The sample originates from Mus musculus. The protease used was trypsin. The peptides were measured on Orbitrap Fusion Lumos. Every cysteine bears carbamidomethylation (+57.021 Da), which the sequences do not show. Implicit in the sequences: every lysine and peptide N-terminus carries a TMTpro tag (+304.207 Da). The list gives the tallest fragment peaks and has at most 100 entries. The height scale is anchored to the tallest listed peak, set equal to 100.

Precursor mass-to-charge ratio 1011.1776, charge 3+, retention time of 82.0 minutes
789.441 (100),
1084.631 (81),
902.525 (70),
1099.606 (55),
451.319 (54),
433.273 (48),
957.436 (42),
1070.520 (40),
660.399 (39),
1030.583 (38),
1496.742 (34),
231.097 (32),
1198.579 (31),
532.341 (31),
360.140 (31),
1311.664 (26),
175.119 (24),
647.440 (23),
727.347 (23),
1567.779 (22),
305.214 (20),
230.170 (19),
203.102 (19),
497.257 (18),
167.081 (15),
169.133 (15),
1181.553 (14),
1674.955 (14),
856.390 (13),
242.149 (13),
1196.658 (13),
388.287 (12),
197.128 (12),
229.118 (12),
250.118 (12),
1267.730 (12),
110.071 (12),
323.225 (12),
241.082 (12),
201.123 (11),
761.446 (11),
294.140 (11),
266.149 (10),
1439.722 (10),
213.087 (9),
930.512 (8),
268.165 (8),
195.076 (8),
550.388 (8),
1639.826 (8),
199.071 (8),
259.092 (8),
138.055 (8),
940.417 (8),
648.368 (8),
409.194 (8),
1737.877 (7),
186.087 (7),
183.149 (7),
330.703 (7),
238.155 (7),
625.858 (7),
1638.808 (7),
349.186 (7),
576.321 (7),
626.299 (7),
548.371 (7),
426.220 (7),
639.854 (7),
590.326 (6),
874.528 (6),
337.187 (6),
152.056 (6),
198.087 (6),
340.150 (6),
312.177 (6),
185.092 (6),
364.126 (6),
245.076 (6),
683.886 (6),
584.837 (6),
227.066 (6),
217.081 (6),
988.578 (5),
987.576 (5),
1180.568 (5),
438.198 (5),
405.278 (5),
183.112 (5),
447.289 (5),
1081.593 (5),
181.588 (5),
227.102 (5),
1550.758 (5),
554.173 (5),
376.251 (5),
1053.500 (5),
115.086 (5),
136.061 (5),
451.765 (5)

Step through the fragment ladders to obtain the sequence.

Precursor record: m/z 1011.1776 | charge 3+ | neutral mass 3030.511 Da.

y ladder, read from the C-terminal end, beginning with water plus a proton (19.018):
y1 175.119: +156.101 = R
y2 312.177: +137.058 = H
y3 426.220: +114.043 = N
y4 497.257: +71.037 = A
y5 626.299: +129.042 = E
y6 727.347: +101.048 = T
y7 856.390: +129.043 = E
y8 957.436: +101.046 = T
y9 1070.520: +113.084 = L/I
y10 1198.579: +128.059 = Q
y11 1311.664: +113.085 = L/I
y12 1439.722: +128.058 = Q
y13 1496.742: +57.020 = G
y14 1567.779: +71.037 = A
y15 1638.808: +71.029 = A
y16 1737.877: +99.069 = V
Interval from the last y ion to the full peptide (MH+): 1293.64 = residues left unassigned

b series | from N-terminus | start H+ (1.007):
b1 433.273: +432.266 = Q with the terminal +304.21
b2 532.341: +99.068 = V
b3 660.399: +128.058 = Q
b4 789.441: +129.042 = E
b5 902.525: +113.084 = L/I
b6 1030.583: +128.058 = Q

Given the precursor mass, the b ion at 1030.583 and the y ion at 1737.877 break bonds that are 264.07 apart: residues left unassigned

These singly charged ions give only part of the sequence: QVQELQ<gap 264.07>VAAGQLQLTETEANHR. L stands for leucine or isoleucine, which have the same mass.

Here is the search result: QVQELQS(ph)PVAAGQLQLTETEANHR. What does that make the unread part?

Gap 264.07 -> S(ph)P (264.051)
Whole peptide: calculated 3030.510 Da, measured 3030.511.

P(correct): 99%
Fragment annotation: y1 (175.119) | y2 (312.177) | y3 (426.220) | y4 (497.257) | y5 (626.299) | y6 (727.347) | y7 (856.390) | y8 (957.436) | y9 (1070.520) | y10 (1198.579) | y11 (1311.664) | y12 (1439.722) | y13 (1496.742) | y14 (1567.779) | y15 (1638.808) | y16 (1737.877) | b1 (433.273) | b2 (532.341) | b3 (660.399) | b4 (789.441) | b5 (902.525) | b6 (1030.583) | y3-NH3 (409.194) | y8-NH3 (940.417) | y9-NH3 (1053.500) | y10-NH3 (1181.553) | y14-NH3 (1550.758) | b7-H3PO4 (1099.606) | b8-H3PO4 (1196.658) | a1 (405.278) | a4 (761.446) | a5 (874.528) | int PV-CO (169.133) | int GQ (186.087) | int PV (197.128) | int TE-CO (203.102) | int TE-H2O (213.087) | int TE (231.097) | int LQ (242.149) | int PVA (268.165) | int ETE (360.140) | int S(ph)PV (364.126) | imm(H) (110.071) | intact tag (305.214) | y15 isotope (1639.826)